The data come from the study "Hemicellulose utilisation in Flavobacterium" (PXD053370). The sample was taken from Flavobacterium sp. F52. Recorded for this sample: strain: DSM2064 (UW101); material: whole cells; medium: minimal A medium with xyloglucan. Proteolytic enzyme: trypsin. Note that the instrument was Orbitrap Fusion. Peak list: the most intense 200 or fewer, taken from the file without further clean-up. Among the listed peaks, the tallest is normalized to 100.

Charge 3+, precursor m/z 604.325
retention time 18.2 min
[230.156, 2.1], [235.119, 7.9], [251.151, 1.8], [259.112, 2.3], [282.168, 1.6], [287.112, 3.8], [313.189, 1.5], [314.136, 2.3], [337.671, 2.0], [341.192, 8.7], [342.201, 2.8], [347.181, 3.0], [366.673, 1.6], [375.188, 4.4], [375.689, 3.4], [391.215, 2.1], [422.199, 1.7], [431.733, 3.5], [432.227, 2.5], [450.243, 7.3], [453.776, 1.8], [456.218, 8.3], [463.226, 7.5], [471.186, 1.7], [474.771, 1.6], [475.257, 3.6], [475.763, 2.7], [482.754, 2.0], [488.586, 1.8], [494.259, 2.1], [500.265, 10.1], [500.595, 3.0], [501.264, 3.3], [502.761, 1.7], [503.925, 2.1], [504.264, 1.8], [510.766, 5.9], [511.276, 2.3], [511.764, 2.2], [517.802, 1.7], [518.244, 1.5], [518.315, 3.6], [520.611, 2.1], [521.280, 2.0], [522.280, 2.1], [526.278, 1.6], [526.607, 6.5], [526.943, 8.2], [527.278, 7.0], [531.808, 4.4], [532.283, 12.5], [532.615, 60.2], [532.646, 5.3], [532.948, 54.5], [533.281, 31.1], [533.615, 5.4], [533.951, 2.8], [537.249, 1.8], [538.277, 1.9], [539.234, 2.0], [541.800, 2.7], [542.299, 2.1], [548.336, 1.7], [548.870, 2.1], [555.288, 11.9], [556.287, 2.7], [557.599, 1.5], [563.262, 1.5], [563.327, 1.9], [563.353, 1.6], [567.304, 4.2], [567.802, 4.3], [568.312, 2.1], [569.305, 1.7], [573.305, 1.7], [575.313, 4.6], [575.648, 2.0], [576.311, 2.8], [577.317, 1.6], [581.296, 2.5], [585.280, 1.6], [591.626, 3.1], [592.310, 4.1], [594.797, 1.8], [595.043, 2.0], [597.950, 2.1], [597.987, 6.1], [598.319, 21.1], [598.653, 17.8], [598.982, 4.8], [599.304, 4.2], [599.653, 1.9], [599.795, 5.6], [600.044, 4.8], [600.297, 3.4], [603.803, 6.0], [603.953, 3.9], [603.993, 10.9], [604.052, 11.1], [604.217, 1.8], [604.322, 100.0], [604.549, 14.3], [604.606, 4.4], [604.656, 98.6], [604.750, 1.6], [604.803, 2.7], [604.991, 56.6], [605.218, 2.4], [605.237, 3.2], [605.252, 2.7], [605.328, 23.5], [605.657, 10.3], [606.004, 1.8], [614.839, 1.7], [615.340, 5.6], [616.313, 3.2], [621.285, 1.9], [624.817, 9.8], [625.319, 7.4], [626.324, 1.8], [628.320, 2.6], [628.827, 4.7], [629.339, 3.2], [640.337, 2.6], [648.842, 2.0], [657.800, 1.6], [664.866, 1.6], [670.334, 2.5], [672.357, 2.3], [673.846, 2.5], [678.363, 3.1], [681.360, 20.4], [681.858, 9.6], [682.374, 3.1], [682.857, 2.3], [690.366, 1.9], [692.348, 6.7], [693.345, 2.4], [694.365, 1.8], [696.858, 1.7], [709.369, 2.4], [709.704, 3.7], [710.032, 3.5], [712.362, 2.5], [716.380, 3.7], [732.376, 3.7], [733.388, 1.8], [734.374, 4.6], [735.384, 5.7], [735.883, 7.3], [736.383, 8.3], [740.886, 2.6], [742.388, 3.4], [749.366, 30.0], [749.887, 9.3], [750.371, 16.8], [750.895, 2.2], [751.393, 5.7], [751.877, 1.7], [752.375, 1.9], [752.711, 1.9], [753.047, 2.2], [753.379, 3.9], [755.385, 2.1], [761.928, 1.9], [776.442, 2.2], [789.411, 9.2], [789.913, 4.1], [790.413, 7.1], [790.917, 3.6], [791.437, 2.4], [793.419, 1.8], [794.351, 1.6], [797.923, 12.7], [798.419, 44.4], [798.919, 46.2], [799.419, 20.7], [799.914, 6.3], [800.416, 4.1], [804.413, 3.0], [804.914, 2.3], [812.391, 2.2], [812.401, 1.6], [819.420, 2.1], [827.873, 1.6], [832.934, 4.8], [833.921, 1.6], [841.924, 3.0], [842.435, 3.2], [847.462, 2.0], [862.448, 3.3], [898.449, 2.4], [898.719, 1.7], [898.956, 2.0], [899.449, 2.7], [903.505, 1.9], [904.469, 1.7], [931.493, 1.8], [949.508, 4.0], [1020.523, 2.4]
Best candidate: SKPHLN(deam)IGTIGHVDHGK (confidence 0.99)
Elemental formula: C79H127N25O24; Theoretical neutral mass: 1809.9486 Da; Explained intensity: 68%; Bond coverage: 15 of 16; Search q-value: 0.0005; Neutral mass: 1809.953 Da; Order not fixed by the main ion series: G8-T9
Peaks accounted for:
| m/z | ion |
|---|---|
| 235.119 | internal PH |
| 251.151 | internal HL |
| 282.168 | b5++ |
| 313.189 | b3 |
| 337.671 | y6-H2O++ |
| 341.192 | y3 |
| 342.201 | internal LN(deam)I |
| 366.673 | y7-NH3++ |
| 375.188 | y7++ |
| 375.689 | y7++ M+1 |
| 431.733 | y8++ |
| 432.227 | b4-H2O |
| 450.243 | b4 |
| 456.218 | y4 |
| 463.226 | internal PHLN(deam) |
| 475.257 | b9++ |
| 475.763 | b9++ M+1 |
| 500.265 | y14+++ |
| 500.595 | y14+++ M+1 |
| 510.766 | y10++ |
| 531.808 | b10++ |
| 532.615 | y15+++ |
| 532.948 | y15+++ M+1 |
| 533.281 | y15+++ M+2 |
| 533.615 | y15+++ M+3 |
| 555.288 | y5 |
| 556.287 | y5 M+1 |
| 563.327 | b5 |
| 567.304 | y11++ |
| 567.802 | y11++ M+1 |
| 575.313 | y16+++ |
| 575.648 | y16+++ M+1 |
| 576.311 | internal PHLN(deam)I |
| 577.317 | internal PHLN(deam)I M+1 |
| 598.319 | parent-H2O+++ |
| 598.653 | parent-H2O+++ M+1 |
| 598.982 | parent-H2O+++ M+2 |
| 604.322 | parent+++ |
| 604.656 | parent+++ M+1 |
| 604.991 | parent+++ M+2 |
| 616.313 | y12-NH3++ |
| 624.817 | y12++ |
| 625.319 | y12++ M+1 |
| 628.827 | b12++ |
| 672.357 | y13-H2O++ |
| 678.363 | b6 |
| 681.360 | y13++ |
| 681.858 | y13++ M+1 |
| 692.348 | y6 |
| 693.345 | y6 M+1 |
| 735.883 | b14++ |
| 736.383 | b14++ M+1 |
| 740.886 | y14-H2O++ |
| 749.366 | y7 |
| 749.887 | y14++ |
| 750.371 | y7 M+1 |
| 789.411 | y15-H2O++ |
| 789.913 | y15-H2O++ M+1 |
| 790.413 | y15-H2O++ M+2 |
| 790.917 | y15-H2O++ M+3 |
| 791.437 | b7 |
| 798.419 | y15++ |
| 798.919 | y15++ M+1 |
| 799.419 | y15++ M+2 |
| 799.914 | y15++ M+3 |
| 804.413 | b15++ |
| 804.914 | b15++ M+1 |
| 832.934 | b16++ |
| 862.448 | y8 |
| 931.493 | b9-H2O |
| 949.508 | b9 |
| 1020.523 | y10 |